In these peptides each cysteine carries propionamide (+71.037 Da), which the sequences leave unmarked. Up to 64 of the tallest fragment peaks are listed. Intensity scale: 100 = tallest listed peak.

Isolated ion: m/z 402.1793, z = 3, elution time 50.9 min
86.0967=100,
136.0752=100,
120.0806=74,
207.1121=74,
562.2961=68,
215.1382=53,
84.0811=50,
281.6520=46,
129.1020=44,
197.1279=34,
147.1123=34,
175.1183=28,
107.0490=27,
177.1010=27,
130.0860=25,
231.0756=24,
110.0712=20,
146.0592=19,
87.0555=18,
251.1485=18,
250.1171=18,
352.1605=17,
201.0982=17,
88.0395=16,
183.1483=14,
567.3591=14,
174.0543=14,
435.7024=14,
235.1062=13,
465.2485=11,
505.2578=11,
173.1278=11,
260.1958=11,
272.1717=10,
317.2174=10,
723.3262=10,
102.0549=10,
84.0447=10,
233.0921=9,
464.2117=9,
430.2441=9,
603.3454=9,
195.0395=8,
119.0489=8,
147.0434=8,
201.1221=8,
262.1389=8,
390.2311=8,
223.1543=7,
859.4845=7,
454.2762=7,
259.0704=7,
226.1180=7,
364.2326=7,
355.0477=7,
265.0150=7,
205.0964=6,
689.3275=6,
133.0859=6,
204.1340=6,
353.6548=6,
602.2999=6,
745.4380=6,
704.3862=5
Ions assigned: y1 = 147.1123 | y2 = 262.1389 | y3 = 390.2311 | y4 = 505.2578 | y5 = 723.3262 | y6²⁺ = 435.7024 | y7²⁺ = 464.2117 | y1-H2O = 129.1020 | y1-NH3 = 130.0860 | y5-NH3²⁺ = 353.6548 | a1 = 87.0555 | a2 = 250.1171 | imm K-NH3 = 84.0811 | imm D = 88.0395 | imm F = 120.0806 | imm Y = 136.0752
Candidate peptides:
#1 NYGFW[Dioxidation]DKDK | likely

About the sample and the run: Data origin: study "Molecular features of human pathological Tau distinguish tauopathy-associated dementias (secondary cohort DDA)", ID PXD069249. The sample was prepared from Homo sapiens. Sample conditions: material: brain tissue, Brodmann area 39; extract: sarkosyl-insoluble fraction; clinical group: corticobasal degeneration. Proteins were cut into peptides with trypsin. Fragmentation by HCD; spectra measured on Q Exactive HF.